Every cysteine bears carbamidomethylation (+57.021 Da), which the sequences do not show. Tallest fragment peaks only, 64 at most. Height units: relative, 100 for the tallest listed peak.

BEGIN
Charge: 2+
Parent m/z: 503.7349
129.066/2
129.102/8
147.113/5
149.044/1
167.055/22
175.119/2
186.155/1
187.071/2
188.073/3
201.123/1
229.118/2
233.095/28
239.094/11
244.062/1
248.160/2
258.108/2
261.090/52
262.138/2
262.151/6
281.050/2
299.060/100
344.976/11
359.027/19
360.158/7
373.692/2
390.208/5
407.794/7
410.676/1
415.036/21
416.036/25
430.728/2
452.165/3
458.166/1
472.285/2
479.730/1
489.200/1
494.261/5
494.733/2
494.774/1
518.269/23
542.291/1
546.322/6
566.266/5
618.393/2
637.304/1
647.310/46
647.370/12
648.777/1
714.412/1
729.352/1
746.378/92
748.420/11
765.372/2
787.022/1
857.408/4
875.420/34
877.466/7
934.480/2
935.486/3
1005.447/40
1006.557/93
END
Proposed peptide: MEVEQQSR
Certainty: 99%
Other candidates: none found
Modified residues: none | Formula: C39H67N13O16S | Monoisotopic mass: 1005.4549 Da | Intensity explained: 41% | Cleavages seen: 7 of 7 | From protein: Unconventional myosin-XVIIIa (Myo18a, Q9JMH9) | Position in protein: 1393-1400 | Organism: Mus musculus | Precursor neutral mass: 1005.455 Da | Order taken from the database: none
Assigned peaks: 175.119 [y1]; 201.123 [internal EV-CO]; 229.118 [internal EV]; 233.095 [a2]; 258.108 [internal EQ]; 261.090 [b2]; 262.151 [y2]; 360.158 [b3]; 373.692 [y6^2]; 390.208 [y3]; 489.200 [b4]; 494.733 [precursor-H2O^2]; 518.269 [y4]; 647.310 [y5]; 729.352 [y6-NH3]; 746.378 [y6]; 857.408 [y7-H2O]; 875.420 [y7]

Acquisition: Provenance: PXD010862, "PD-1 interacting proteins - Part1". Origin (species): Mus musculus. The sample was digested using trypsin. Run on Orbitrap Fusion Lumos. Fragment m/z values are singly charged equivalents where a charge could be assigned, and as recorded otherwise.